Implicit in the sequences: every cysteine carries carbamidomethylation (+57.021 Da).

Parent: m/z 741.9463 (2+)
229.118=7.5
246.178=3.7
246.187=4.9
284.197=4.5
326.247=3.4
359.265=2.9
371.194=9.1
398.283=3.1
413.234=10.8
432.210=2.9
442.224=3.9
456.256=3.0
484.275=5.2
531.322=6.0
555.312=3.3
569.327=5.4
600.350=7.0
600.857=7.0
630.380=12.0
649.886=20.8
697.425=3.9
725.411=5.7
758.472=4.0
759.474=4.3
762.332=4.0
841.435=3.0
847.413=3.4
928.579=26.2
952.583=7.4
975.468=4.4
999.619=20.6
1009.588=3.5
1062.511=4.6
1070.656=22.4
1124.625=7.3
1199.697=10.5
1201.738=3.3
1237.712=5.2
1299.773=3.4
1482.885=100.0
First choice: AIVEAAGLKVGDIVK
Assignment confidence: 99%
Modifications: none
Formula: C67H119N17O20
Theoretical neutral mass: 1481.8817 Da
Explained intensity: 83%
Cleavages seen: 11 of 14
Identified fragments: y2 246.178, y3 359.265, y6 630.380, y7 758.472, y9 928.579, y10 999.619, y11 1070.656, y12 1199.697, y12^2+ 600.350, y13^2+ 649.886, b3 284.197, b4 413.234, b5 484.275, b6 555.312, b8 725.411, b10 952.583, b11 1009.588, b12 1124.625, b13 1237.712, y14-18^2+ 697.425, prec 1482.885, internal VE 229.118, internal VEAA 371.194, y12^2+ iso1 600.857

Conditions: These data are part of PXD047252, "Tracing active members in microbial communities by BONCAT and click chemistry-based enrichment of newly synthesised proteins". Organisms in this study: Saccharomyces cerevisiae and Escherichia coli str. K-12 substr. W3110. The study develops a workflow to enrich newly synthesised proteins labelled by BONCAT (azidohomoalanine) using click chemistry and streptavidin affinity capture for metaproteomics. It was tested on a mixture of AHA-labelled E. coli shifted from glucose to lactose and unlabelled yeast. It was then applied to a laboratory biogas reactor community shifted from glucose to ethanol. Recorded for this sample: extract: newly synthesised protein eluate (amino acid-blocked streptavidin beads). Peptides were generated by digestion with trypsin. Data acquired on Bruker Daltonics timsTOF series.